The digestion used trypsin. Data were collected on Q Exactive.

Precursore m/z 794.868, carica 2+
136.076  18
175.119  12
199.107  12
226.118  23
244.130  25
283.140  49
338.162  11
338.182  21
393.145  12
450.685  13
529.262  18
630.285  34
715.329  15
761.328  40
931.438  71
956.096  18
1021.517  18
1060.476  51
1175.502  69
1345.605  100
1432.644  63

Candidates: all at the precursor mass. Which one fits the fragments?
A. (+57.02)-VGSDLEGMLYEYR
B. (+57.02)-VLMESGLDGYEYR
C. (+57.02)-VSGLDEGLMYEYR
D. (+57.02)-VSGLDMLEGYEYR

Which one? C, (+57.02)-VSGLDEGLMYEYR.

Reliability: 0.85
Identified fragments:
y1 175.12
y2 338.18
y4 630.29
y5 761.33
y7 931.44
y8 1060.48
y9 1175.50
y11 1345.61
y12 1432.64
b2 244.13
b5 529.26
b7 715.33
b2-H2O 226.12
b3-H2O 283.14
Imm-Y 136.08